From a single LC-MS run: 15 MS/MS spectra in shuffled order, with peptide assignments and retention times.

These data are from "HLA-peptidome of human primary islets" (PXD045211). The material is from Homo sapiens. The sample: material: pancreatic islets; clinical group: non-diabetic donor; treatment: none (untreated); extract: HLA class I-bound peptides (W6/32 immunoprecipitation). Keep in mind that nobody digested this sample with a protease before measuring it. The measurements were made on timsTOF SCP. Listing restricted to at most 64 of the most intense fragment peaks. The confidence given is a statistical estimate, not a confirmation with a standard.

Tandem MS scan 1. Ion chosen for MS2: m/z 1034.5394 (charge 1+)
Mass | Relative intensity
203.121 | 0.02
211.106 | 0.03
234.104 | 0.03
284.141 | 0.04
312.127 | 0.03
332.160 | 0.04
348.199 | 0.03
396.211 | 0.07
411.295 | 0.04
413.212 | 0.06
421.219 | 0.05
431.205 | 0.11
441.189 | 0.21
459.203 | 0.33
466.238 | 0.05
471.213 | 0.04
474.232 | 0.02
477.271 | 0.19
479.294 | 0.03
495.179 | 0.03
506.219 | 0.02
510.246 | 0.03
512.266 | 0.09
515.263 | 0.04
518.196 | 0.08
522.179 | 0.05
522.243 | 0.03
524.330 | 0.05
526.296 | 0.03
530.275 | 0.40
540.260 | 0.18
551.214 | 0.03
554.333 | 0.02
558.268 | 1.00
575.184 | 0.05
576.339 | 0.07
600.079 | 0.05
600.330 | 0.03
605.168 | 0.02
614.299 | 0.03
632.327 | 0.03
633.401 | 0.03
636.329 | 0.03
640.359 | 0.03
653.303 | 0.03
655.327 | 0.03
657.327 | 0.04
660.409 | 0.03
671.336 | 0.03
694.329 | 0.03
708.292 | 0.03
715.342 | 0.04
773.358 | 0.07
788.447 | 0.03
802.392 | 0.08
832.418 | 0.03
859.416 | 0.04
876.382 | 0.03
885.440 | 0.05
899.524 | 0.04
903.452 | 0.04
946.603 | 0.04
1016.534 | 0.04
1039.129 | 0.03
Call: HSSFVPFTI
Certainty: secure
Assigned peaks: b5 at 558.27 | a5 at 530.28 | b4 at 459.20 | b4-H2O at 441.19 | y4 at 477.27 | b5-H2O at 540.26 | a4 at 431.21 | b7 at 802.39 | y5 at 576.34 | b8-H2O at 885.44 | b8 at 903.45 | p-H2O at 1016.53 | a3 at 284.14 | b6 at 655.33 | b3 at 312.13
Eluted at 55.9 min

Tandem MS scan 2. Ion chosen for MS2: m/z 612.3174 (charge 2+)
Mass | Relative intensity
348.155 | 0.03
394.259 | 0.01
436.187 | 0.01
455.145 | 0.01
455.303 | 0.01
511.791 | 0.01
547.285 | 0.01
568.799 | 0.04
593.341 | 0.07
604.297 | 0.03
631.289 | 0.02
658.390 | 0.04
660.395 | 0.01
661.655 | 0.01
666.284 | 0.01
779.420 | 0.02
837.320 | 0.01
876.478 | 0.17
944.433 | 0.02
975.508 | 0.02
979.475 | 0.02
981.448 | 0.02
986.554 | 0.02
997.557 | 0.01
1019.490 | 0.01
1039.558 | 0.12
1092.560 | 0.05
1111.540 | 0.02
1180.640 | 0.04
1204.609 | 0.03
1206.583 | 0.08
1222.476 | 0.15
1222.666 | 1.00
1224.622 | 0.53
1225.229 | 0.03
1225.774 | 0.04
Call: SPYPWPLNHI
Certainty: secure
Assigned peaks: y7 at 876.48 | y5 at 593.34 | y9(2+) at 568.80 | b3 at 348.16 | y6 at 779.42 | b5 at 631.29
Eluted at 56.3 min

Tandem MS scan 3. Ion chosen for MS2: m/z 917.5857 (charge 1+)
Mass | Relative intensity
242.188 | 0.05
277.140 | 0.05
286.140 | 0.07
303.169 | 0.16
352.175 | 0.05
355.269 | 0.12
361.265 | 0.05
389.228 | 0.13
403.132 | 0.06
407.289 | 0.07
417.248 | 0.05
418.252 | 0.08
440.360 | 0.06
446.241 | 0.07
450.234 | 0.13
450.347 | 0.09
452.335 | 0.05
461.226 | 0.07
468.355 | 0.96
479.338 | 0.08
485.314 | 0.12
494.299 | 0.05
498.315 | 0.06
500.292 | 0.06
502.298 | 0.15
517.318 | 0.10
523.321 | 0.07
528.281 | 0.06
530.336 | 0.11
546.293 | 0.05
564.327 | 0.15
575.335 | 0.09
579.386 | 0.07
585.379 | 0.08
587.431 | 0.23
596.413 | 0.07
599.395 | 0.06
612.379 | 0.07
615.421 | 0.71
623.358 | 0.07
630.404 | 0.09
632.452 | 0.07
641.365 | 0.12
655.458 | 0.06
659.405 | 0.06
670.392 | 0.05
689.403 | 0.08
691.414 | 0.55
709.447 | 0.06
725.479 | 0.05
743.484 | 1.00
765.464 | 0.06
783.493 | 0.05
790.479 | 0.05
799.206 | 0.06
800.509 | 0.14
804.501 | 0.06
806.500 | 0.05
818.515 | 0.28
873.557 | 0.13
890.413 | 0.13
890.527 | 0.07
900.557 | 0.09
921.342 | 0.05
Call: LLKLFQGV
Certainty: secure
Assigned peaks: b6 at 743.48 | b4 at 468.36 | b5 at 615.42 | y6 at 691.41 | a5 at 587.43 | y3 at 303.17 | b7 at 800.51 | y4 at 450.23 | b3 at 355.27 | internal KLFQ at 517.32 | b4-H2O at 450.35 | p-NH3 at 900.56 | internal LFQG at 446.24 | a4 at 440.36 | y7 at 804.50 | internal LK at 242.19 | b6-H2O at 725.48 | y5-NH3 at 546.29
Eluted at 42.0 min

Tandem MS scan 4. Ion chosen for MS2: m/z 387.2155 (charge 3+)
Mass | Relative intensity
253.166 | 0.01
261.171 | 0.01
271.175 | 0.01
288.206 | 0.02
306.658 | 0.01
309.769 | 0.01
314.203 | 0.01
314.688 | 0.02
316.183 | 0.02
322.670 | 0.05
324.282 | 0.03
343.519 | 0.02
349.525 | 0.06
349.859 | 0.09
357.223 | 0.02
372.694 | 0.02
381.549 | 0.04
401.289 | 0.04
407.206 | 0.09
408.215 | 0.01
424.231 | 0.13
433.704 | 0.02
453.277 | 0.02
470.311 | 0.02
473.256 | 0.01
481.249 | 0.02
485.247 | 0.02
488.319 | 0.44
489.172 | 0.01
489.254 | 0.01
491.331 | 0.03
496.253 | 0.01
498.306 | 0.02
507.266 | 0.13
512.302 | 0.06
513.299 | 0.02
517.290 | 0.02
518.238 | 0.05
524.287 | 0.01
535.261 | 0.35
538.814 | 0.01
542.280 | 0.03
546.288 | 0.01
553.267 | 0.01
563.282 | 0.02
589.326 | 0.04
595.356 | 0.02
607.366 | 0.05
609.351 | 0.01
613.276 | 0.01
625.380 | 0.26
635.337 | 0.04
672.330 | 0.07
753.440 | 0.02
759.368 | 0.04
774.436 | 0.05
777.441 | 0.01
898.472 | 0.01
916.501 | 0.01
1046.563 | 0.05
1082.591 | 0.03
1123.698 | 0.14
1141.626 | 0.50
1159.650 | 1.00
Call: RSYQHSLRL
Certainty: secure
Assigned peaks: p at 1159.65 | y4 at 488.32 | b4 at 535.26 | y5 at 625.38 | a4 at 507.27 | b3 at 407.21 | b5 at 672.33 | b4-NH3 at 518.24 | y5-H2O at 607.37 | p-NH3(3+) at 381.55 | b6 at 759.37 | y3 at 401.29 | y6 at 753.44 | internal SLR at 357.22 | y4-H2O at 470.31 | y2 at 288.21 | b3 13C at 408.22 | y7-H2O at 898.47 | y7 at 916.50 | y2-NH3 at 271.18
Eluted at 14.1 min

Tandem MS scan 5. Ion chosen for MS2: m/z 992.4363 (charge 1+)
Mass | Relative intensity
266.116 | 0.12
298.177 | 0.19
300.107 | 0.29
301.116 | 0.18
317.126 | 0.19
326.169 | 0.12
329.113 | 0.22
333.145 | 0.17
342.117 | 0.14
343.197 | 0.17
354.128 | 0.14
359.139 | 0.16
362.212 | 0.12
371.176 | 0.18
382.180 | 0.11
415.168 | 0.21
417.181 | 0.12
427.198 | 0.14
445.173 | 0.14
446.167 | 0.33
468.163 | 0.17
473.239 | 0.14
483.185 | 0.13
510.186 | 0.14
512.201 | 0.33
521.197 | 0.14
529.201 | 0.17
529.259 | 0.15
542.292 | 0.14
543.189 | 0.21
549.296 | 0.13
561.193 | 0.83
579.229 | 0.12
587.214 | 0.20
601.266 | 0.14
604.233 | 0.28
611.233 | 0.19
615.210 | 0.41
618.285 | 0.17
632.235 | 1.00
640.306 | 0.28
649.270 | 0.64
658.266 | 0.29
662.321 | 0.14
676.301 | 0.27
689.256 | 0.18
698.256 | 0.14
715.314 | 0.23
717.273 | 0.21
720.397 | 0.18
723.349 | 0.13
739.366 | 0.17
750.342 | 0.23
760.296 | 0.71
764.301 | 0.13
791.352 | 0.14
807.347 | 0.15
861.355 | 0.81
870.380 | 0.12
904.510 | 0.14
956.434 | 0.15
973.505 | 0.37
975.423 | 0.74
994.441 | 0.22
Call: NAMEDAQTL
Certainty: secure
Assigned peaks: b6 at 632.24 | b5 at 561.19 | b8 at 861.36 | p-NH3 at 975.42 | b7 at 760.30 | b6-NH3 at 615.21 | b4 at 446.17 | a6 at 604.23 | y6 at 676.30 | b5-H2O at 543.19 | b3 at 317.13 | y3-H2O at 343.20 | y5-H2O at 529.26 | y7 at 807.35
Eluted at 33.2 min

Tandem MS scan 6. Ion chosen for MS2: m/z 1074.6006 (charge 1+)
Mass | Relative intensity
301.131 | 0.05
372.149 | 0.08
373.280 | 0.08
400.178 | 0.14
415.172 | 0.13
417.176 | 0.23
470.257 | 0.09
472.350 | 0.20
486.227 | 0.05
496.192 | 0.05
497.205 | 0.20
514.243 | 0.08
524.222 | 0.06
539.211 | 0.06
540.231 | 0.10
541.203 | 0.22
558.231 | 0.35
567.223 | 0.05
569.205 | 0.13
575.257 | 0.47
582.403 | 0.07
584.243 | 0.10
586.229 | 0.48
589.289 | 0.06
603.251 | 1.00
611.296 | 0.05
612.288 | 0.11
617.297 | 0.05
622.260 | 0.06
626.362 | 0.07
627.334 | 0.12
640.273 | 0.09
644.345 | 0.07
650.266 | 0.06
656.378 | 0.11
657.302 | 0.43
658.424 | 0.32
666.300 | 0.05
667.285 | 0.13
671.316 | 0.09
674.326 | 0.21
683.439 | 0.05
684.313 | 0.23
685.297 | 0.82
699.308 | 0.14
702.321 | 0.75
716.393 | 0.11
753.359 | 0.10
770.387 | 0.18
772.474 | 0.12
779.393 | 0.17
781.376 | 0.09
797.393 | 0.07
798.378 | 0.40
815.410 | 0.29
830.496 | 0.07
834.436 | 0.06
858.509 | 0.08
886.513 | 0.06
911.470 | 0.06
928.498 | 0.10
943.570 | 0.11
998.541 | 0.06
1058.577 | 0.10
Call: STNNWVLIK
Certainty: secure
Assigned peaks: b5 at 603.25 | b6-NH3 at 685.30 | b6 at 702.32 | b5-NH3 at 586.23 | a5 at 575.26 | b7-NH3 at 798.38 | y5 at 658.42 | b7 at 815.41 | b4 at 417.18 | b6-H2O at 684.31 | a6 at 674.33 | y4 at 472.35 | internal NNW at 415.17 | y6 at 772.47 | b8 at 928.50 | internal NNWV at 514.24 | y3 at 373.28 | b7-H2O at 797.39 | y7 at 886.51 | b8-NH3 at 911.47 | internal NW at 301.13
Eluted at 41.1 min

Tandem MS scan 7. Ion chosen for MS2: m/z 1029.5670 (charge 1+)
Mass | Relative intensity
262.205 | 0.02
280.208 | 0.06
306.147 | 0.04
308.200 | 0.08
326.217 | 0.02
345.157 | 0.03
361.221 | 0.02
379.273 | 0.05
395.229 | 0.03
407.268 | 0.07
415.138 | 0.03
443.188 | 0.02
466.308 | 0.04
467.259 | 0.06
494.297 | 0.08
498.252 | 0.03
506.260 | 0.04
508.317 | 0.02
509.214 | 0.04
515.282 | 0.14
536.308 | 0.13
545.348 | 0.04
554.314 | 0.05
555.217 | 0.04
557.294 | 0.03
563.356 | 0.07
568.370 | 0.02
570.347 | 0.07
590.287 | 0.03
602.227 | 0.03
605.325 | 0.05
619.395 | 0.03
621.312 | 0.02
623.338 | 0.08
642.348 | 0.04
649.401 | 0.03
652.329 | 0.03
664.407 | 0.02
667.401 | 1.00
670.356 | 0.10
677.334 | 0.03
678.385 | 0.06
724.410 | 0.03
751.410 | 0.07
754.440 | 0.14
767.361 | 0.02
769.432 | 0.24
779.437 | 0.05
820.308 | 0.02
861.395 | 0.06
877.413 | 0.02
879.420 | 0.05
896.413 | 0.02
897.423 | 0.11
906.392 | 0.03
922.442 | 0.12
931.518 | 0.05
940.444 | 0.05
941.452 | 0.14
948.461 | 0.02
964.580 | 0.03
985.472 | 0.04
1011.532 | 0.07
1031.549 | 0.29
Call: FQSPPIVEL
Certainty: secure
Assigned peaks: y6 at 667.40 | b7 at 769.43 | y7 at 754.44 | internal PPIVE at 536.31 | b6 at 670.36 | internal PPI at 308.20 | internal PPIV at 407.27 | b7-H2O at 751.41 | y5 at 570.35 | p-H2O at 1011.53 | internal SPPI at 395.23 | y6-H2O at 649.40 | b6-H2O at 652.33 | b5 at 557.29 | b4-NH3 at 443.19
Eluted at 60.1 min

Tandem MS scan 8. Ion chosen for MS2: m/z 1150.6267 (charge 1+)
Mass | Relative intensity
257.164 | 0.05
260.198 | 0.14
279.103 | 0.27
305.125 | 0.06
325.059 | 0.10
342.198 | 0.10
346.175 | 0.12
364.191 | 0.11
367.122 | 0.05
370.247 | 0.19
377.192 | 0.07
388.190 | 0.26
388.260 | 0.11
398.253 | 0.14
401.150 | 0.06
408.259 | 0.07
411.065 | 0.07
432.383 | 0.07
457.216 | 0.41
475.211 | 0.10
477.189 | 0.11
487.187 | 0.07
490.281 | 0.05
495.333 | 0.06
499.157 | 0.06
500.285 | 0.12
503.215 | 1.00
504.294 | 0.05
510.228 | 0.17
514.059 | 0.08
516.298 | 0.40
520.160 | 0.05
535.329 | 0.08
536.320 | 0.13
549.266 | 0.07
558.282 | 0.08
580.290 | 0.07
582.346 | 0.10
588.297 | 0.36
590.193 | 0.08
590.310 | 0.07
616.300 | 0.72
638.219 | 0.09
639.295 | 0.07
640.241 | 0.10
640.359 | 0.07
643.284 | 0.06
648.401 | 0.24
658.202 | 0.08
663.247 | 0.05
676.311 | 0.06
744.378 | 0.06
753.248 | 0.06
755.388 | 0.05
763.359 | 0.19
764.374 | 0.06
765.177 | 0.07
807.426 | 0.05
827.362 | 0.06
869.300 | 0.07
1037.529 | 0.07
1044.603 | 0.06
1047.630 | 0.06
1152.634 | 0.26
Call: [Gln->pyro-Glu]-QIYDIFQKL
Certainty: secure
Assigned peaks: b4 at 503.22 | b5 at 616.30 | a5 at 588.30 | b3 at 388.19 | y5 at 648.40 | b6 at 763.36 | y3-H2O at 370.25 | y2 at 260.20 | y3 at 388.26 | y4 at 535.33 | b6 13C at 764.37
Eluted at 72.0 min

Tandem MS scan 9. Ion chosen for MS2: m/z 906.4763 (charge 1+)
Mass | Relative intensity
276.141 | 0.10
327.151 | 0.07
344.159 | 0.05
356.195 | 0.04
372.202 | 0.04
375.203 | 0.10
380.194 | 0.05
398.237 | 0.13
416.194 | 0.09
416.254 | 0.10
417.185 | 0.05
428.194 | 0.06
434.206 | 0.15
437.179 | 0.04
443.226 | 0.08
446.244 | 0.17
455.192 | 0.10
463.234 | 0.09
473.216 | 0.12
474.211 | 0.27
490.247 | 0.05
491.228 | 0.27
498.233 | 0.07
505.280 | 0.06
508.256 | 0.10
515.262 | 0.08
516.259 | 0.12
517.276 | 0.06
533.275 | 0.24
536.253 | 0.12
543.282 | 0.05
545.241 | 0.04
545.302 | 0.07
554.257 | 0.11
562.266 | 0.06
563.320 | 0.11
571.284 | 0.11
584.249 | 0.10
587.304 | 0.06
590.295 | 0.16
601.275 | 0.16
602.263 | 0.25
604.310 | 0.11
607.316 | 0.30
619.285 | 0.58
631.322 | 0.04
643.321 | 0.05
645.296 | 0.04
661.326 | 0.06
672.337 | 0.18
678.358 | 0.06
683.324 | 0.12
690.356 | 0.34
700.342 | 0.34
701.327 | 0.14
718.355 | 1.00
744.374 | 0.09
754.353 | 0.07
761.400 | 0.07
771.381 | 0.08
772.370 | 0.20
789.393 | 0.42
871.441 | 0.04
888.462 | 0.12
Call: GQSAFQVAV
Certainty: secure
Assigned peaks: b7 at 718.36 | b6 at 619.29 | b8 at 789.39 | a7 at 690.36 | b7-H2O at 700.34 | b5 at 491.23 | b6-NH3 at 602.26 | b8-NH3 at 772.37 | internal AFQV at 446.24 | b6-H2O at 601.28 | internal QSAF at 434.21 | b7-NH3 at 701.33 | y4-H2O at 398.24 | p-H2O at 888.46 | b5-H2O at 473.22 | y5 at 563.32 | y4 at 416.25 | internal FQV at 375.20 | a5 at 463.23 | b8-H2O at 771.38 | a8 at 761.40 | b4 at 344.16
Eluted at 44.8 min

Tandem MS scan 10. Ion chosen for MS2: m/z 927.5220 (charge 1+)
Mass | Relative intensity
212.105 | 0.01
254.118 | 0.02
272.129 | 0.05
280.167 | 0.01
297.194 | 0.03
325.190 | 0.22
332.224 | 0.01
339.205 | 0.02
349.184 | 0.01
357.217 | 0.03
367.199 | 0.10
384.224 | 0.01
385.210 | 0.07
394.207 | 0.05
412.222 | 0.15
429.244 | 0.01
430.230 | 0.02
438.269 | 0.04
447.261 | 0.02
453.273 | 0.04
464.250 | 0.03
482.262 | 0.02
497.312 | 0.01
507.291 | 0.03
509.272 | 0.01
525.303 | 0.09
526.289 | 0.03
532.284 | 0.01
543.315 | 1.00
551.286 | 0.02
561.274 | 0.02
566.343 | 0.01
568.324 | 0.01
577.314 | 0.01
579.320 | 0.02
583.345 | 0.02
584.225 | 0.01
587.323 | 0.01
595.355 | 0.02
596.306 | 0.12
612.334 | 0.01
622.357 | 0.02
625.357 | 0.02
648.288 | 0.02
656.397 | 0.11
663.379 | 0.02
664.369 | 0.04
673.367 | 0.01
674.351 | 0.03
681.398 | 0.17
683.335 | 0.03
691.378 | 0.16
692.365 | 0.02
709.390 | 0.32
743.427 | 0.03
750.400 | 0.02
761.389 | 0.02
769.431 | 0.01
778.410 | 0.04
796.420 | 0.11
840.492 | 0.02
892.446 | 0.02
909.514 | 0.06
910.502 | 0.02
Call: SPSLPNISL
Certainty: secure
Assigned peaks: y5 at 543.32 | b7 at 709.39 | internal LPN at 325.19 | a7 at 681.40 | b7-H2O at 691.38 | internal SLPN at 412.22 | b6 at 596.31 | y6 at 656.40 | b8 at 796.42 | b4-H2O at 367.20 | y5-H2O at 525.30 | b4 at 385.21 | p-H2O at 909.51 | b3 at 272.13 | internal LPNI at 438.27 | b8-H2O at 778.41 | y5-NH3 at 526.29 | a4 at 357.22 | y7 at 743.43 | b5-H2O at 464.25 | internal PSLPNI at 622.36 | b5 at 482.26 | y8 at 840.49 | p-NH3 at 910.50 | b7-NH3 at 692.37 | internal PN at 212.11 | internal PSLPN at 509.27 | y3 at 332.22 | y4-NH3 at 429.24
Eluted at 57.7 min

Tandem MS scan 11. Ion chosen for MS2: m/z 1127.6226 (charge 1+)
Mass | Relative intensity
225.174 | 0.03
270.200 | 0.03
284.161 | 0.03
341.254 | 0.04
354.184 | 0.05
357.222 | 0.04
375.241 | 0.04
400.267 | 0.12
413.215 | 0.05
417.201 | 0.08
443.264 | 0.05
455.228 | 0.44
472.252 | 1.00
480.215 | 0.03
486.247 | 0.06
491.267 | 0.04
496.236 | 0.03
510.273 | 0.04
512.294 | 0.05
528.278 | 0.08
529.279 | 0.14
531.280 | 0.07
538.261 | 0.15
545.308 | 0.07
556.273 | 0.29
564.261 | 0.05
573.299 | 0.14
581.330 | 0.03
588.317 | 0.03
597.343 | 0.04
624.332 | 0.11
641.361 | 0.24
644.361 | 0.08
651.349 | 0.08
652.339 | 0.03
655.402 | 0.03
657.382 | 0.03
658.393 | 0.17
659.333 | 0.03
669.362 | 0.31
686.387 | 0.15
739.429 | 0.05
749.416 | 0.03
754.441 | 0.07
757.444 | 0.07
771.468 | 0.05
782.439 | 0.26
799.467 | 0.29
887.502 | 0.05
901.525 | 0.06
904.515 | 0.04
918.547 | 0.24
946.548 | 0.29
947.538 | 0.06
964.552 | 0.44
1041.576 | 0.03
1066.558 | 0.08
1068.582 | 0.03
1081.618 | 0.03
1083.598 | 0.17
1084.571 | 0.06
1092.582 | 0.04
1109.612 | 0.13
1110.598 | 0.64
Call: RLSDTLLFY
Certainty: secure
Assigned peaks: b4 at 472.25 | p-NH3 at 1110.60 | b4-NH3 at 455.23 | b6-NH3 at 669.36 | b8 at 946.55 | b5-NH3 at 556.27 | b7 at 799.47 | b7-NH3 at 782.44 | a8 at 918.55 | a6 at 658.39 | b6 at 686.39 | b5 at 573.30 | p-H2O at 1109.61 | internal LSDT at 417.20 | a5 at 545.31 | b8 13C at 947.54 | a7 at 771.47 | b3 at 357.22 | b2 at 270.20
Eluted at 56.7 min

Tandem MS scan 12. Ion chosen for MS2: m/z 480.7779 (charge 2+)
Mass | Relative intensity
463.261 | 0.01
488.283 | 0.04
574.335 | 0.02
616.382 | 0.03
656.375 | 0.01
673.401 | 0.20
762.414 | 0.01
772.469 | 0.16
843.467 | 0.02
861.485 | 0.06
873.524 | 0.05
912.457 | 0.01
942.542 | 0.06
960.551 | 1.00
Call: STVGKVRDV
Certainty: secure
Assigned peaks: p at 960.55 | y6 at 673.40 | y7 at 772.47 | y8 at 873.52 | y4 at 488.28 | y5 at 616.38 | b8 at 843.47 | y6-NH3 at 656.38
Eluted at 9.0 min

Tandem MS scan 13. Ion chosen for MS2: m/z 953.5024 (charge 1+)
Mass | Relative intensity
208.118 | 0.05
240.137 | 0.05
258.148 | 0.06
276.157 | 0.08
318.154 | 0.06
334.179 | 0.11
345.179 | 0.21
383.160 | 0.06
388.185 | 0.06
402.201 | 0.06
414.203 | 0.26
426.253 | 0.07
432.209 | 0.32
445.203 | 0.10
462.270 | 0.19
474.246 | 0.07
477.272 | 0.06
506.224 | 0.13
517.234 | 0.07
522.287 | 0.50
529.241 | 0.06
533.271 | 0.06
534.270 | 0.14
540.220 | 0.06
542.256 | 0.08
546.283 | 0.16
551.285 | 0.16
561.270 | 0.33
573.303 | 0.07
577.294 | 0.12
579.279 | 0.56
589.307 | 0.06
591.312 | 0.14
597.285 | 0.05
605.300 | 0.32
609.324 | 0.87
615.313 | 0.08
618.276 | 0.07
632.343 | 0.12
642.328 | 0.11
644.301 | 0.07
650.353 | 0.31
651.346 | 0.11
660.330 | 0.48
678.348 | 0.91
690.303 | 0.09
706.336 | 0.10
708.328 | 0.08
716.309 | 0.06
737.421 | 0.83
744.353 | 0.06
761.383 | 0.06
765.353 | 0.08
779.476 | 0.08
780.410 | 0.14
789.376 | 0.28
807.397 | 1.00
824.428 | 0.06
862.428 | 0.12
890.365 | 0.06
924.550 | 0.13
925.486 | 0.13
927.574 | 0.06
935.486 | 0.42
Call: TDKSFVEK
Certainty: secure
Assigned peaks: b7 at 807.40 | b6 at 678.35 | y5 at 609.32 | y6 at 737.42 | b5 at 579.28 | y4 at 522.29 | b6-H2O at 660.33 | p-H2O at 935.49 | b5-H2O at 561.27 | b4 at 432.21 | a6 at 650.35 | b7-H2O at 789.38 | b4-H2O at 414.20 | b3 at 345.18 | internal KSFV at 462.27 | a5 at 551.29 | y5-H2O at 591.31 | internal SFV at 334.18 | a6 13C at 651.35 | y2 at 276.16 | y2-H2O at 258.15
Eluted at 8.8 min

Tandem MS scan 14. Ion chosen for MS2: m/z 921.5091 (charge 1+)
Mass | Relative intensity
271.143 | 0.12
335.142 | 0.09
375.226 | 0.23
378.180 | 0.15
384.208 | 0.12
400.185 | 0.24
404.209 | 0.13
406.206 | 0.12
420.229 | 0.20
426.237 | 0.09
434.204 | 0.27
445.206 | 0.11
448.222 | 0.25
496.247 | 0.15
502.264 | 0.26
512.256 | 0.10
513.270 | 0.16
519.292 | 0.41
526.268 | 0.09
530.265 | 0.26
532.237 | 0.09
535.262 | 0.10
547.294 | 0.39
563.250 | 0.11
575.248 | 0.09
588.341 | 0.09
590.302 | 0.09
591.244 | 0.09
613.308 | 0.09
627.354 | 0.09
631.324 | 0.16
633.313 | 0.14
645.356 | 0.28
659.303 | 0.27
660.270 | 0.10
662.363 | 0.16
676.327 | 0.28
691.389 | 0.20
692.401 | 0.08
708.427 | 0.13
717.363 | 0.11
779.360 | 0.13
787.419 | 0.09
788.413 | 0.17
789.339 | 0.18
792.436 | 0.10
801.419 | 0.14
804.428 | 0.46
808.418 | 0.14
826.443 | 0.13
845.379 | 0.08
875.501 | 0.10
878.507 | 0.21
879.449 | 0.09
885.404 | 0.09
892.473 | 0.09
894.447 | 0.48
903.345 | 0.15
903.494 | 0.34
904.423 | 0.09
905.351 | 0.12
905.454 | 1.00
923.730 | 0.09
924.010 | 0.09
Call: LYGNVEKV
Certainty: secure
Assigned peaks: b7 at 804.43 | a5 at 519.29 | b5 at 547.29 | p-H2O at 903.49 | b6 at 676.33 | y6 at 645.36 | internal YGNV at 434.20 | b6-NH3 at 659.30 | b5-NH3 at 530.27 | b4 at 448.22 | internal GNVE at 400.19 | y3 at 375.23 | a4 at 420.23 | y7 at 808.42 | internal GNV at 271.14 | internal YGN at 335.14 | y5 at 588.34 | b7-NH3 at 787.42 | y6-H2O at 627.35
Eluted at 26.7 min

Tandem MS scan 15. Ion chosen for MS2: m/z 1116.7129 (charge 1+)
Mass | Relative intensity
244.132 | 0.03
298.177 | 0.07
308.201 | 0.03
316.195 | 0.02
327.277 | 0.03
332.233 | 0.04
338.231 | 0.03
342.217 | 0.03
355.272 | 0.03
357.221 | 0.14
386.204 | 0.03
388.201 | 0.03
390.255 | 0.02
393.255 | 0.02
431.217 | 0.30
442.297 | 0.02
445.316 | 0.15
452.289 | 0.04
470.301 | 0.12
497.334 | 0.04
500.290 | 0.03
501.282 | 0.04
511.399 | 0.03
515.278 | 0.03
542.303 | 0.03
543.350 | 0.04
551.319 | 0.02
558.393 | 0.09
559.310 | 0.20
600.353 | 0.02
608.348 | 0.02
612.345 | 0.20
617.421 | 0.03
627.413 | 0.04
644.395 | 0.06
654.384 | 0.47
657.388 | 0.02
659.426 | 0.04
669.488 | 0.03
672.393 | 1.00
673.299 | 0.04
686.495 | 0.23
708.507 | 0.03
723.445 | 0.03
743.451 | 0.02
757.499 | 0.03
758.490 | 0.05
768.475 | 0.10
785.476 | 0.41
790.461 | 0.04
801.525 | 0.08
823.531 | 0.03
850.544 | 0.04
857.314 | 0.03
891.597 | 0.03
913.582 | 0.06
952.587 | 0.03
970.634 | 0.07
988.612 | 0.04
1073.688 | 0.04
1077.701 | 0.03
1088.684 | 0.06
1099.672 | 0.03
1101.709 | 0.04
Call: TTLDKLLKGK
Certainty: secure
Assigned peaks: b6 at 672.39 | b6-H2O at 654.38 | b7 at 785.48 | b4 at 431.22 | y6 at 686.50 | b5 at 559.31 | y4 at 445.32 | internal LDK at 357.22 | internal LDKL at 470.30 | b7-NH3 at 768.48 | y5 at 558.39 | y7 at 801.53 | a6 at 644.40 | b8 at 913.58 | y3 at 332.23 | internal DK at 244.13 | p-NH3 at 1099.67 | b9-H2O at 952.59 | y6-NH3 at 669.49 | internal KLL at 355.27 | b5-NH3 at 542.30 | b3 at 316.20
Eluted at 26.2 min